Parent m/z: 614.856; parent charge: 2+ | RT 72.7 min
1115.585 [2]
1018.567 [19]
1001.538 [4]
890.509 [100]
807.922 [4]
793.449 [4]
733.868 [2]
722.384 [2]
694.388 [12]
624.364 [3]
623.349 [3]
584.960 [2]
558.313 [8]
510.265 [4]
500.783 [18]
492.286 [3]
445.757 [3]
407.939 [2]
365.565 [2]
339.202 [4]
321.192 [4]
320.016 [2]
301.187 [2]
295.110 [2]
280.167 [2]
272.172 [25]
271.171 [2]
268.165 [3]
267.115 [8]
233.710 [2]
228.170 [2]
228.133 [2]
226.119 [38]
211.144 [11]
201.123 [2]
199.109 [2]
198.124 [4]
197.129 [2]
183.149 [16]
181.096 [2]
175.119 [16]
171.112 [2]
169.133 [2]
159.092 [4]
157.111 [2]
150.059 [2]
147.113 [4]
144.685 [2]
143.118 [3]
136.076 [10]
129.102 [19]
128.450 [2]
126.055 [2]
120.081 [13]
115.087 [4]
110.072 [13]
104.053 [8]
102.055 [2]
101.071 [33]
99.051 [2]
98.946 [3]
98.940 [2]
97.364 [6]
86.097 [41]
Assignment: LPQPVALFSTR [confident, 99%]
Mods: none; Formula: C57H93N15O15; Calculated monoisotopic mass: 1227.6976 Da; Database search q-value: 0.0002; Organism: Paracoccus denitrificans; Neutral mass: 1227.697 Da; Residues whose order the peaks leave open: F8-T10
Ions assigned: 175.119 y1 +R, 510.265 y4 +FST, 623.349 y5 +L, 694.388 y6 +A, 793.449 y7 +V, 890.509 y8 +P, 445.757 y8 2+, 1018.567 y9 +Q, 558.313 y10 2+ +P, 211.144 b2 +LP, 339.202 b3 +Q, 1001.538 y9-NH3, 500.783 y9-H2O 2+, 321.192 b3-H2O, 183.149 a2, 143.118 VA-CO internal, 169.133 PV-CO internal, 171.112 VA internal, 197.129 PV internal, 198.124 PQ-CO internal, 226.119 PQ internal, 268.165 PVA internal, 86.097 imm. L/I, 101.071 imm. Q, 120.081 imm. F

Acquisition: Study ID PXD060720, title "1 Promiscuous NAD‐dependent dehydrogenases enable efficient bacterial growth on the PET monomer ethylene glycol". organism=Paracoccus denitrificans SD1. Sample conditions: material: cells. Cleavage enzyme: trypsin. Run on Orbitrap Exploris 480, fragmented with HCD.